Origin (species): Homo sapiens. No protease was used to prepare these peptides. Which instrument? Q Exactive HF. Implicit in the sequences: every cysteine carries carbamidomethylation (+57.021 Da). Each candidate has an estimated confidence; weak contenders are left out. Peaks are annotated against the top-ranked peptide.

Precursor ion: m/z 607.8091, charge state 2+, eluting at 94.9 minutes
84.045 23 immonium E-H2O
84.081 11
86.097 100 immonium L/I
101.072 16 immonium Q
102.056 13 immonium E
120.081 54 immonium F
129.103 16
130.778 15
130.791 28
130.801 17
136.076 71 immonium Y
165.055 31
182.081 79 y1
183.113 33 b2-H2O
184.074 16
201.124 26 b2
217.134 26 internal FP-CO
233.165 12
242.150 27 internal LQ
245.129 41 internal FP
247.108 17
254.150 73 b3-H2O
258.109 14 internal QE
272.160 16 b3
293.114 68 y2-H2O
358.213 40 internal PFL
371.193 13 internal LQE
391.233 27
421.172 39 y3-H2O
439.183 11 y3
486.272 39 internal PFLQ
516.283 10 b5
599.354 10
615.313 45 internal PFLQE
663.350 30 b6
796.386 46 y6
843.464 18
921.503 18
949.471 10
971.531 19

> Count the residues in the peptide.
Residue count: 10.

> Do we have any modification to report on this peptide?
None to report.

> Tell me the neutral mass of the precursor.
Using (m/z − 1.00728) × 2, the mass is 1213.604 Da.

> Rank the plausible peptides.
  LSAFPFLQEY [99%]

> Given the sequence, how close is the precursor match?
From the calculated m/z, 607.8082, an error of +1.4 ppm follows.

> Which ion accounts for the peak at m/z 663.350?
mz=663.350; ion=b6; description=the first 6 residues (LSAFPF), charge 1+